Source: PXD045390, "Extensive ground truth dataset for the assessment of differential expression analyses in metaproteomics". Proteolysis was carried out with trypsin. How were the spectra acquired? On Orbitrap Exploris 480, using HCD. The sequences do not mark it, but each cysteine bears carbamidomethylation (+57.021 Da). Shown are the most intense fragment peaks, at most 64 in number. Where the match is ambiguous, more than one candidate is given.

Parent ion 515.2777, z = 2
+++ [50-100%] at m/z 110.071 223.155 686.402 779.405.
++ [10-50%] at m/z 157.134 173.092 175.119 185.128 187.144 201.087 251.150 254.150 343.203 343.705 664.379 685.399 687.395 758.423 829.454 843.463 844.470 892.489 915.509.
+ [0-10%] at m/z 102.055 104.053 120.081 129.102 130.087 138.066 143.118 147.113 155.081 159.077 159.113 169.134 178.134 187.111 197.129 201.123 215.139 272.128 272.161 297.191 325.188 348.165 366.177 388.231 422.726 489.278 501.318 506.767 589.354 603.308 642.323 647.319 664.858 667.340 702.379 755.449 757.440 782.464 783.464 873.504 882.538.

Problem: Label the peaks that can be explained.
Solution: y1 175.119, y3 388.231, y4 501.318, y5 664.379, y6 779.405, y7 892.489, b2 251.150, b3 366.177, b5 642.323, b3-H2O 348.165, a2 223.155, parent-NH3^2 506.767, immonium H 110.071

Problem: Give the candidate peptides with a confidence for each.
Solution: HIDYLVNR
Probability correct: 0.99